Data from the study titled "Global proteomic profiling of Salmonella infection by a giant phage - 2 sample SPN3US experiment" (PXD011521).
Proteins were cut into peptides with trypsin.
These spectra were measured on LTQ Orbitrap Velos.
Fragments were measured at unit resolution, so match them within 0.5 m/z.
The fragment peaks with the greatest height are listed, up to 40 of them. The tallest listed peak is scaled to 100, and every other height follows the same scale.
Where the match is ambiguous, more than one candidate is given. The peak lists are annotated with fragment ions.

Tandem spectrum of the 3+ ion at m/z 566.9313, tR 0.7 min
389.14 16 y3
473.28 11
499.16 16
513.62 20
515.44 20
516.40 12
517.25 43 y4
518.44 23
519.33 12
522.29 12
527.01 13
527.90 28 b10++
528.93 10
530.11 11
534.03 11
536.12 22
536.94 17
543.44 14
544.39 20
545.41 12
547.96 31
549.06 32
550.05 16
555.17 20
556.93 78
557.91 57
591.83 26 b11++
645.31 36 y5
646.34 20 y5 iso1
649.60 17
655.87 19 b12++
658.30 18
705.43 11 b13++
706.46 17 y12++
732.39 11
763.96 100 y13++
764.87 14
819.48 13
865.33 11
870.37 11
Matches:
  ATDIAHN[+0.9840]C[+57.0215]GLQQVDR (65%)
  ATDIAHNC[+57.0215]GLQ[+0.9840]QVDR (20%)
Same sequence; the site is what is uncertain.